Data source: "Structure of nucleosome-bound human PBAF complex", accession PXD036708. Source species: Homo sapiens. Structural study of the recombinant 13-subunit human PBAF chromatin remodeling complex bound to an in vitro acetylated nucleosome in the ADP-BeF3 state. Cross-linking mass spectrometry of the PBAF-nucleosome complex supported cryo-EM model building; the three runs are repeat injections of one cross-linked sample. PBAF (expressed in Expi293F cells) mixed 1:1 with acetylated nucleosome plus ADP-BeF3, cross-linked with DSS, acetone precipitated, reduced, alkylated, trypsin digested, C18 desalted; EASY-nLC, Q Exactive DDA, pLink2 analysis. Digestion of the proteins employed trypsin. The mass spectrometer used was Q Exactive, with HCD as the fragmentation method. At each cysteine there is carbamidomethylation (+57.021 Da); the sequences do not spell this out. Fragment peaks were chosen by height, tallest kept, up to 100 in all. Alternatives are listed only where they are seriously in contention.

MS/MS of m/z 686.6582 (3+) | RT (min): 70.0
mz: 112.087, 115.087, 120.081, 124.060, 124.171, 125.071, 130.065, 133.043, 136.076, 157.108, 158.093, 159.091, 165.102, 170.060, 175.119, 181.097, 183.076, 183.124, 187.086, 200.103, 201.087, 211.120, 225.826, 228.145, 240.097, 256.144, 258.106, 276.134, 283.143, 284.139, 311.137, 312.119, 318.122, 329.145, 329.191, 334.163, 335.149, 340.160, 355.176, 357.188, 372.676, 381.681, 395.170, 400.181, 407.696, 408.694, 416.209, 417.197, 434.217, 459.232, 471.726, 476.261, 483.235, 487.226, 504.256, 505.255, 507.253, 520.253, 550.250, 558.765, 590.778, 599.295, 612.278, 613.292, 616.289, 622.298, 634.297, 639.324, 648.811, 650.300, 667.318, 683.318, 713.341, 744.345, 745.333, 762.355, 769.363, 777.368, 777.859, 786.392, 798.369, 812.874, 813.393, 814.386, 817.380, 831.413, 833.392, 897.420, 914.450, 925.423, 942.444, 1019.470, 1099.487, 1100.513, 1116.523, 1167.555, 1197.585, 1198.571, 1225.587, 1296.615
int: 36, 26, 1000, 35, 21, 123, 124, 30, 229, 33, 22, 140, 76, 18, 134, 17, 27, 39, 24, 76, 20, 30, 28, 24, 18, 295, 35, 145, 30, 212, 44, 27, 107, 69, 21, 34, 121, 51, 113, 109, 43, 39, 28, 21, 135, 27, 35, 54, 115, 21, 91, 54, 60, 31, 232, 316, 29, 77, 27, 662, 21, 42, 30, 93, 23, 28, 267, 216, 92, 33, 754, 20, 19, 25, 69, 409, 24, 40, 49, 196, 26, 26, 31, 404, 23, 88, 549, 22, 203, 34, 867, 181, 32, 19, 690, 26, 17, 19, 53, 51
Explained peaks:
- 112.087: imm. R-NH3
- 120.081: imm. F
- 133.043: imm. C(cam)
- 136.076: imm. Y
- 157.108: y1-H2O+
- 158.093: y1-NH3+
- 159.091: imm. W
- 175.119: y1+
- 183.076: internal-AE-H2O
- 200.103: internal-AQ
- 201.087: internal-AE
- 211.120: b2-NH3+
- 228.145: b2+
- 240.097: internal-QE-H2O
- 256.144: internal-PW-CO
- 258.106: internal-QE
- 276.134: internal-FQ
- 283.143: internal-FY-CO
- 284.139: internal-PW
- 311.137: internal-FY
- 318.122: y2-NH3+
- 329.145: internal-AQE
- 329.191: a3+
- 334.163: b5++
- 335.149: y2+
- 340.160: b3-NH3+
- 355.176: internal-PWA
- 357.188: b3+
- 372.676: y6-H2O++
- 381.681: y6++
- 400.181: internal-AQEA
- 407.696: b6++
- 416.209: y3-H2O+
- 417.197: y7++
- 434.217: y3+
- 471.726: b7++
- 476.261: a4+
- 483.235: internal-QPWA
- 487.226: b4-NH3+
- 504.256: b4+
- 505.255: y4+
- 520.253: b8++
- 550.250: y9-NH3++
- 558.765: y9++
- 612.278: internal-PWAQE
- 613.292: b9++
- 616.289: y5-H2O+
- 634.297: y5+
- 639.324: a5+
- 648.811: b10++
- 667.318: b5+
- 683.318: internal-PWAQEA
- 744.345: y6-H2O+
- 745.333: y6-NH3+
- 762.355: y6+
- 777.368: b12++
- 777.859: y12++
- 786.392: a6+
- 812.874: b13++
- 814.386: b6+
- 833.392: y7+
- 914.450: a7+
- 925.423: b7-NH3+
- 942.444: b7+
- 1019.470: y8+
- 1099.487: y9-NH3+
- 1116.523: y9+
- 1197.585: a9+
- 1225.587: b9+
- 1296.615: b10+
Matches:
- RAEFYFQPWAQEAVCR [0.99]
Modifications: only the fixed ones; Elemental formula: C94H132N26O25S; Error: -2.4 ppm; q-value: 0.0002; Protein: SWI/SNF-related matrix-associated actin-dependent regulator of chromatin subfamily D member 1 (SMARCD1, Q96GM5); Location: 478-493; Protein's organism: Homo sapiens